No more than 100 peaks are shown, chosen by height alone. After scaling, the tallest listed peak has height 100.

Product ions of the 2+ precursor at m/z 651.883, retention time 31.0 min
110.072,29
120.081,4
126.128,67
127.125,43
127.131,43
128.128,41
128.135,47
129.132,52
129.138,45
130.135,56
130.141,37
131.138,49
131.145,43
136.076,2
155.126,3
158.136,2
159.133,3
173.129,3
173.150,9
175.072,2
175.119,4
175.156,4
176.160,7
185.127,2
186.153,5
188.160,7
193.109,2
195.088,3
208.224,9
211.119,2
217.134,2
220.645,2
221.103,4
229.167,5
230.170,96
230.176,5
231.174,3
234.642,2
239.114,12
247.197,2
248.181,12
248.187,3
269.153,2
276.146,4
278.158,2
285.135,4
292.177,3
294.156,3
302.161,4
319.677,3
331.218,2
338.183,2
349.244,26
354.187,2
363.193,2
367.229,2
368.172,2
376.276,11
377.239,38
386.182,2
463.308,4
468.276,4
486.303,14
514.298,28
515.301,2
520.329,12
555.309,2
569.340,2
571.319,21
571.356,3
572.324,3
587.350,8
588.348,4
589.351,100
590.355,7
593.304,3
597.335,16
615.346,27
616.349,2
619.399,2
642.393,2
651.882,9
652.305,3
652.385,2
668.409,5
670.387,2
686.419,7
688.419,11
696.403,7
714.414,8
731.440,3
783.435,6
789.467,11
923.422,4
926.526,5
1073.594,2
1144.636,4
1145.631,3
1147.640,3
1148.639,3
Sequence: [TMT6plex]-FHTVS[Dehydrated]GSK[TMT6plex] (prob. 0.90)
Mods: a TMT 6/10/11-plex tag on the N-terminus, dehydration on S5 and a TMT 6/10/11-plex tag on K8
Cleavages seen: 7 of 7
Protein match: Heterogeneous nuclear ribonucleoprotein A/B (HNRNPAB, Q99729)
Protein's organism: Homo sapiens
Explained peaks:
110.072	imm(H)
120.081	imm(F)
126.128	reporter ion
127.125	reporter ion
127.131	reporter ion
128.128	reporter ion
128.135	reporter ion
129.132	reporter ion
129.138	reporter ion
130.135	reporter ion
130.141	reporter ion
131.138	reporter ion
131.145	reporter ion
211.119	int(HT-28)
221.103	int(HT-18)
230.170	cleaved tag
231.174	cleaved tag 13C
239.114	int(HT)
338.183	int(HTV)
349.244	a(1)
376.276	y(1)
377.239	b(1)
463.308	y(2)
486.303	a(2)
514.298	b(2)
515.301	b(2) 13C
520.329	y(3)
587.350	a(3)
588.348	a(3) 13C
589.351	y(4)
590.355	y(4) 13C
597.335	b(3)-18
615.346	b(3)
616.349	b(3) 13C
651.882	prec^2
652.385	prec^2 13C
686.419	a(4)
688.419	y(5)
696.403	b(4)-18
714.414	b(4)
783.435	b(5)
789.467	y(6)
926.526	y(7)

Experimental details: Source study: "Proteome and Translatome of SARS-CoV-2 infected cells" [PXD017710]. Organism(s): Homo sapiens. Human cells were infected with SARS-CoV-2 and their proteome and translatome were profiled at 2, 6, 10 and 24 hours after infection. Samples were multiplexed with TMT labelling, with a bridge channel of control sample, and the pooled multiplex was fractionated by high-pH reversed-phase chromatography. Recorded for this sample: run type: fraction series; material: cells; fraction: 8. enzyme=trypsin. Acquisition: HCD on Q Exactive HF.